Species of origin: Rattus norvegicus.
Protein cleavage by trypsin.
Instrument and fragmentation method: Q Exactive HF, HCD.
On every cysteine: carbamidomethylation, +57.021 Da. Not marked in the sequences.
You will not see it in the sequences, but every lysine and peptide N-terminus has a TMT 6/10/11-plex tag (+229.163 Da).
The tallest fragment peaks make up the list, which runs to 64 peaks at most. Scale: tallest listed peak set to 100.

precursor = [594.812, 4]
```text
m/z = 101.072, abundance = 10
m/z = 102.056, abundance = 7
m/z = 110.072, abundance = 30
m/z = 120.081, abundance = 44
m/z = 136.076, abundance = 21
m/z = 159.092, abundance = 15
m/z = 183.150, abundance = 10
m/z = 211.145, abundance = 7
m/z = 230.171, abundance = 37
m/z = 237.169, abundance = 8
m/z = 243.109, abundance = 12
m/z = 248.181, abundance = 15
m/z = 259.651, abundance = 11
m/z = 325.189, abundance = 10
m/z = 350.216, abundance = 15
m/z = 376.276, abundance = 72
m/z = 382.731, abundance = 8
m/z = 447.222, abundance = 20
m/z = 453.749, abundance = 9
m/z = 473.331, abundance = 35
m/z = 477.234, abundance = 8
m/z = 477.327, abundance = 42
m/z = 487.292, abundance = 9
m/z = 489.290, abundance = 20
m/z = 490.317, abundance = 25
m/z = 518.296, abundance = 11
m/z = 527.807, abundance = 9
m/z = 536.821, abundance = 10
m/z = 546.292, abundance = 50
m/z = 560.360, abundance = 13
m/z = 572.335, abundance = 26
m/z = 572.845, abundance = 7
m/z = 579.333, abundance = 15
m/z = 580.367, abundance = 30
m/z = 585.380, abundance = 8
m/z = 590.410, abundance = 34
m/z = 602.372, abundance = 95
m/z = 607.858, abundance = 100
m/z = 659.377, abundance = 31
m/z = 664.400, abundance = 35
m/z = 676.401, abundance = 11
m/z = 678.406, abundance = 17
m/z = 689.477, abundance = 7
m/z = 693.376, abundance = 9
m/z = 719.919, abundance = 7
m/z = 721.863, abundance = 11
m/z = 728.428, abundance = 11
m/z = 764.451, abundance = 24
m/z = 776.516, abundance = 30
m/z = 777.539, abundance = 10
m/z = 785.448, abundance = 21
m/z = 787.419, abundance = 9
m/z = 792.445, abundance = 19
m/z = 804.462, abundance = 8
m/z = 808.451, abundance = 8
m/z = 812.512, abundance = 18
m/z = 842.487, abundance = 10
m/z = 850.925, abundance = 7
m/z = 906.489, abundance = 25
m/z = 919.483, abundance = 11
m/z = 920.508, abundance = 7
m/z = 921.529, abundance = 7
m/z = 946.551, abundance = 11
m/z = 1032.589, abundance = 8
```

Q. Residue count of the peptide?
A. Residue count: 16.

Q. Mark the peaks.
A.
  376.276 y1 +K
  490.317 y2 +N
  676.401 y3 +W
  804.462 y4 +Q
  919.483 y5 +D
  721.863 y10++
  447.222 b2 +GC
  546.292 b3 +V
  659.377 b4 +I
  850.925 b13++
  787.419 y4-NH3
  518.296 a3
  101.072 Imm-Q
  110.072 Imm-H
  120.081 Imm-F
  159.092 Imm-W
  230.171 whole tag

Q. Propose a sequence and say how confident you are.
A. GCVIFQGTDHIDQWNK (99%)
Looks chimeric with: VYSVNNVSVITK (3+), giving y2 477.327, b3 579.333, y3 590.410, b4 678.406, y4 689.477, b5 792.445, b6 906.489